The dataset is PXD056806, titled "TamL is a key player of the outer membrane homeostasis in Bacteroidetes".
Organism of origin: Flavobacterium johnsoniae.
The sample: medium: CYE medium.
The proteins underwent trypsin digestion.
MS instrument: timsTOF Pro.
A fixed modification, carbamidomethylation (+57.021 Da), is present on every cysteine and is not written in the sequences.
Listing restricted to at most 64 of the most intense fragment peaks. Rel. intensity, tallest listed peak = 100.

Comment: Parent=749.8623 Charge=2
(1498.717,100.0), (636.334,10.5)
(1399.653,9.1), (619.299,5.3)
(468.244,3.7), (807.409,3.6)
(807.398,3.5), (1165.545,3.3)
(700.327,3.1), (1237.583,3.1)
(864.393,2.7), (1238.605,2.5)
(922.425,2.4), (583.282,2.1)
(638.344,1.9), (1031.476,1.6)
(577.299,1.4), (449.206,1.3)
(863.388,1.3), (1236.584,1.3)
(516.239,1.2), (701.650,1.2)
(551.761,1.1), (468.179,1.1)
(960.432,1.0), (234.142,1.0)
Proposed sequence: VYADKDGNPAAYSK (confident, 99%)
Mods: none
Formula: C66H99N17O23
Mass error: +0.0 ppm
Bonds covered: 11 of 13
Protein's organism: Flavobacterium johnsoniae
Neutral mass: 1497.710 Da
Explained peaks:
- 234.142: y2
- 449.206: b4
- 468.244: y4
- 516.239: b10²⁺
- 551.761: b11²⁺
- 577.299: b5
- 583.282: y11²⁺
- 636.334: y6
- 700.327: y13²⁺
- 807.398: y8
- 863.388: b8
- 922.425: y9
- 960.432: b9
- 1031.476: b10
- 1165.545: y11
- 1236.584: y12
- 1399.653: y13
- 1498.717: parent